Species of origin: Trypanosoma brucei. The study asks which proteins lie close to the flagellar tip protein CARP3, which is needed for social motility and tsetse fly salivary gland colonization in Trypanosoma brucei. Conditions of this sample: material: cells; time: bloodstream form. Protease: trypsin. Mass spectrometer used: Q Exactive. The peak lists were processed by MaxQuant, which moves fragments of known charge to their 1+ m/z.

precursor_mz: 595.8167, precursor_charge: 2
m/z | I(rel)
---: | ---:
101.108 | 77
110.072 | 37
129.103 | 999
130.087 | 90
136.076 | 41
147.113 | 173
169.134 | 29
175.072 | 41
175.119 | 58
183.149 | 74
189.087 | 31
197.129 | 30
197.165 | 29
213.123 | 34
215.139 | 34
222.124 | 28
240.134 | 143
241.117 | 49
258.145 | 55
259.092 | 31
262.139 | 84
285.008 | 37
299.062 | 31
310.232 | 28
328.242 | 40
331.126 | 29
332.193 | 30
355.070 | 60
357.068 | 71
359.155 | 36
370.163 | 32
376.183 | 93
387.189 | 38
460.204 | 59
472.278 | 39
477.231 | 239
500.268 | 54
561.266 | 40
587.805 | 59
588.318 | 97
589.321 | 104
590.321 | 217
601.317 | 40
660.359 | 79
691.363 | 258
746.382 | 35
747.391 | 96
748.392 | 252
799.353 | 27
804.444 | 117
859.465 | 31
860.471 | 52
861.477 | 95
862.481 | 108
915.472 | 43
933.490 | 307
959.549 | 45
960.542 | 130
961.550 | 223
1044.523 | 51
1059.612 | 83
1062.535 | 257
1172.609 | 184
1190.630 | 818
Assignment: KEEITITNDK
Assignment confidence: confident, 99%
Molecular formula: C50H87N13O20
Theoretical neutral mass: 1189.6190 Da
Mass error: -0.2 ppm
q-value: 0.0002
Organism: Trypanosoma brucei
Neutral mass: 1189.619 Da
Residues whose order the peaks leave open: none
Peak identities:
m/z 101.108: a1
m/z 129.103: y1-18
m/z 130.087: y1-17
m/z 147.113: y1
m/z 240.134: b2-18
m/z 241.117: b2-17
m/z 258.145: b2
m/z 262.139: y2
m/z 331.126: int(TND)
m/z 359.155: y3-17
m/z 370.163: b3-17
m/z 376.183: y3
m/z 387.189: b3
m/z 460.204: y4-17
m/z 472.278: a4
m/z 477.231: y4
m/z 500.268: b4
m/z 590.321: y5
m/z 601.317: b5
m/z 691.363: y6
m/z 804.444: y7
m/z 915.472: y8-18
m/z 933.490: y8
m/z 1044.523: b9
m/z 1062.535: y9
m/z 1190.630: parent